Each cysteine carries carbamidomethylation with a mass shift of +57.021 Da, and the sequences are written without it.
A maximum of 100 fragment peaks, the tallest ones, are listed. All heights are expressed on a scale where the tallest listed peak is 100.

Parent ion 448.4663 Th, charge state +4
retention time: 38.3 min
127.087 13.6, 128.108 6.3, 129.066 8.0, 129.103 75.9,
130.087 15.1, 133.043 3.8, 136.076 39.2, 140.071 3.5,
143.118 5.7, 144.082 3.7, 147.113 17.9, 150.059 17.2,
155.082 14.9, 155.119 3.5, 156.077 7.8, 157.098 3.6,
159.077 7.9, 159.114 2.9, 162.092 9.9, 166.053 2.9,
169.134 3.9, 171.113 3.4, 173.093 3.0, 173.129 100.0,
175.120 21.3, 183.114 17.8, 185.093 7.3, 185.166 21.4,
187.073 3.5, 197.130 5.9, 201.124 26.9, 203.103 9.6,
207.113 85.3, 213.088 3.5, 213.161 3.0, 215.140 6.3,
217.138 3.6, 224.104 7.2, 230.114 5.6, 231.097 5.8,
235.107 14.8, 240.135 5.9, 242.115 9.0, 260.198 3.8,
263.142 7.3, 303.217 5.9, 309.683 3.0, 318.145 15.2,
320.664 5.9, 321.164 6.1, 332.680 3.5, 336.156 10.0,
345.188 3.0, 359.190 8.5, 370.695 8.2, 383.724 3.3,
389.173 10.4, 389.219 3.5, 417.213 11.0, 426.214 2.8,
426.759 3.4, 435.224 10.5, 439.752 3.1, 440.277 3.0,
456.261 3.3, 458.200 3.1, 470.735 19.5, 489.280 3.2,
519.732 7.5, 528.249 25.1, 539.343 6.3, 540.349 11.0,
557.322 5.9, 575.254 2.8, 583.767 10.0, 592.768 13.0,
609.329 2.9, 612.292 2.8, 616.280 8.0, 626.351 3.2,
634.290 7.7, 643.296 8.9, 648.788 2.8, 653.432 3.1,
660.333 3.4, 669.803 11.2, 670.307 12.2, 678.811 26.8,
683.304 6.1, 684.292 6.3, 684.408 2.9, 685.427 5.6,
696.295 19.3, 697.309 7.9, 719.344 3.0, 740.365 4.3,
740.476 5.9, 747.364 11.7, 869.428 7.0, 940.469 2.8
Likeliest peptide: SFTVATEDAENHRGEK
Certainty: 99%
Modified residues: none | Theoretical neutral mass: 1789.8231 Da | Precursor mass error: +7.2 ppm | Bonds covered: 11 of 15 | Taxon: Nematostella vectensis
Fragment annotation:
207.113 a2+
129.103 y1-H2O+
678.811 y12++
528.249 y9++
470.735 y8++
147.113 y1+
318.145 b3-H2O+
130.087 y1-NH3+
235.107 b2+
592.768 y10++
670.307 y12-NH3++
669.803 y12-H2O++
417.213 b4-H2O+
435.224 b4+
336.156 b3+
583.767 y10-H2O++
643.296 y11++
370.695 y6++
634.290 y11-H2O++
519.732 y9-NH3++
869.428 y7+
489.280 y4+
719.344 y13-H2O++
940.469 y8+
426.214 y7-H2O++

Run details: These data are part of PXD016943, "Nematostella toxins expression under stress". The sample under study is from Nematostella vectensis. The sample: material: whole polyps (3 females pooled); strain: North Carolina population; treatment: control (20 °C, normal conditions). Enzyme: trypsin. Peptides were fragmented with HCD and the spectra were recorded on Q Exactive.